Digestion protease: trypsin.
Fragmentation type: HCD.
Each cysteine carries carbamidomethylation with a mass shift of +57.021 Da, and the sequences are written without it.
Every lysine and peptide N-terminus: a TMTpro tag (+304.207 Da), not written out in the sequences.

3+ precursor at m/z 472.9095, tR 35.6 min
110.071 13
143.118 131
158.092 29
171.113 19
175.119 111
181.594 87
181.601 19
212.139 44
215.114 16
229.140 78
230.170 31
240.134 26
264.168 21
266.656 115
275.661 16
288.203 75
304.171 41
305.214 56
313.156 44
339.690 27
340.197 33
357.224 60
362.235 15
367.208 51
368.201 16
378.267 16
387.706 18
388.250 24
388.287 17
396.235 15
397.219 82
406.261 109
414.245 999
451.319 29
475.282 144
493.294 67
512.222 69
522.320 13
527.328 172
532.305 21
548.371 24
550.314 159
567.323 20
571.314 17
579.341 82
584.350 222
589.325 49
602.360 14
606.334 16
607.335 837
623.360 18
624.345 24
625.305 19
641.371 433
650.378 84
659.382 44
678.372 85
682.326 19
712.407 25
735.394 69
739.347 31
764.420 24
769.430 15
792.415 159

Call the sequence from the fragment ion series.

Neutral mass 1415.707 Da (precursor m/z 472.9095, 3+).

Beginning at water plus a proton (19.018), read the y ions from the C-terminus:
y1 175.119: +156.101 = R
y2 288.203: +113.084 = L/I
y? 512.222: +224.019 = an unresolved gap
y? 625.305: +113.083 = L/I
y? 682.326: +57.021 = G
y? 739.347: +57.021 = G
Step from the last y ion to MH+: 677.37 = an unresolved gap

b series, read from the N-terminus, beginning at a proton (1.007):
b1 406.261: +405.254 = T with the terminal +304.21
b2 493.294: +87.033 = S
b3 550.314: +57.020 = G
b4 607.335: +57.021 = G
b5 678.372: +71.037 = A
b6 735.394: +57.022 = G
b7 792.415: +57.021 = G

These steps get as far as TSGGAGGL[224.019]LR, leaving the gaps open. L stands for leucine or isoleucine, which have the same mass.

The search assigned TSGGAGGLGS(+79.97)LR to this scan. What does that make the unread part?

GS(+79.97) weighs 224.020, for the gap of 224.019.
The peptide's calculated mass is 1415.709 Da.

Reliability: 0.99
Peak assignments: {"y1": 175.119, "y2": 288.203, "y4": 512.222, "y5": 625.305, "y5^2+": 313.156, "y6": 682.326, "y7": 739.347, "b1": 406.261, "b2": 493.294, "b3": 550.314, "b4": 607.335, "b5": 678.372, "b6": 735.394, "b7": 792.415, "y1-17": 158.092, "y3-98": 357.224, "y4-98": 414.245, "y5-98": 527.328, "y5-98^2+": 264.168, "y6-98": 584.350, "y7-98": 641.371, "y8-98": 712.407, "y9-98": 769.430, "b2-18": 475.282, "b3-18": 532.305, "b4-18": 589.325, "a1": 378.267, "a3": 522.320, "a4": 579.341, "a5": 650.378, "a7": 764.420, "internal GL-28": 143.118, "internal GL": 171.113, "intact tag": 305.214}